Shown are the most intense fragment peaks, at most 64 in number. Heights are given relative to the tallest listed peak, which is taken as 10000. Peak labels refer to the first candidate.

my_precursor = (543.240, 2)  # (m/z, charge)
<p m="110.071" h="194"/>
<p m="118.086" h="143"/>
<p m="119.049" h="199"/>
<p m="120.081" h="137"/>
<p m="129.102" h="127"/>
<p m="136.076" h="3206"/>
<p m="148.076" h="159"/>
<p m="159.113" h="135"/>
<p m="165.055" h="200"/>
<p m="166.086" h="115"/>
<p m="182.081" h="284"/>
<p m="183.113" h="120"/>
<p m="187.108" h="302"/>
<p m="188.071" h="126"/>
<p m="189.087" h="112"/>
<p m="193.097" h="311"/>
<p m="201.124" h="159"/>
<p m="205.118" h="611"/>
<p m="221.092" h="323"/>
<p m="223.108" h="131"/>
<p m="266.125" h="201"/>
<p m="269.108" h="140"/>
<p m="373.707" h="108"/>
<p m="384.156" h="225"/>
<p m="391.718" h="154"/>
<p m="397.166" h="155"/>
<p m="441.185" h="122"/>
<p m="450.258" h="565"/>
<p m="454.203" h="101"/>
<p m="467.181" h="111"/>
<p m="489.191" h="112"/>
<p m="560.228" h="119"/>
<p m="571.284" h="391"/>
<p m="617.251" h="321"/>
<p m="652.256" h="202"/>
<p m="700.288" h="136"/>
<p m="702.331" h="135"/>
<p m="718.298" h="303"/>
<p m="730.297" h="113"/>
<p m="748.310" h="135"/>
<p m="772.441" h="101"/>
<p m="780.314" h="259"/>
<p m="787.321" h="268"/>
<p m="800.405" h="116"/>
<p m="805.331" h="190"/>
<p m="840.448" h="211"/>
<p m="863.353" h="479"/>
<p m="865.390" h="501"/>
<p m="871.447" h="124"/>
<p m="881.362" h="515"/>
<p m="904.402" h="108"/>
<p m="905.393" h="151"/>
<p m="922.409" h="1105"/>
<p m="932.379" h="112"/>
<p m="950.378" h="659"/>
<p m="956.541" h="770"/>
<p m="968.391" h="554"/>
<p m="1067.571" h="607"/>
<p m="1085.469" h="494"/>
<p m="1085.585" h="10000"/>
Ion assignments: [(118.086, "y1 +V"), (205.118, "y2 +S"), (571.284, "y5 +HQT"), (702.331, "y6 +M"), (865.390, "y7 +Y"), (922.409, "y8 +G"), (221.092, "b2 +YG"), (384.156, "b3 +Y"), (652.256, "b5 +MH"), (780.314, "b6 +Q"), (881.362, "b7 +T"), (441.185, "b7++"), (968.391, "b8 +S"), (187.108, "y2-H2O"), (904.402, "y8-H2O"), (863.353, "b7-H2O"), (950.378, "b8-H2O"), (193.097, "a2"), (1085.469, "prec"), (397.166, "int. MHQ"), (454.203, "int. HQTS"), (489.191, "int. GYMH"), (560.228, "int. YMHQ"), (110.071, "imm(H)"), (136.076, "imm(Y)")]
Putative IDs: {"YGYMHQTSV": "99%"}
Theoretical neutral mass: 1084.4648 Da
Explained intensity: 40%
Bonds covered: 8 of 8
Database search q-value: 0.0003
Protein match: Nebulette (NEBL, O76041)
Species: Homo sapiens
Measured neutral mass: 1084.465 Da
Stretches of unproven order: none

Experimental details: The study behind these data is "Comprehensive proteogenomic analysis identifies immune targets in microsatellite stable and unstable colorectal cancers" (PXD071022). Derived from Homo sapiens. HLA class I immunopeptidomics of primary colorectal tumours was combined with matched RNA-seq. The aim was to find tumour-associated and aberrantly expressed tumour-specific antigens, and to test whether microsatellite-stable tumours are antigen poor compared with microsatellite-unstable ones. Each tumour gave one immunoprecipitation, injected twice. No protease was used to prepare these peptides. Tandem mass spectra were obtained on Orbitrap Ascend.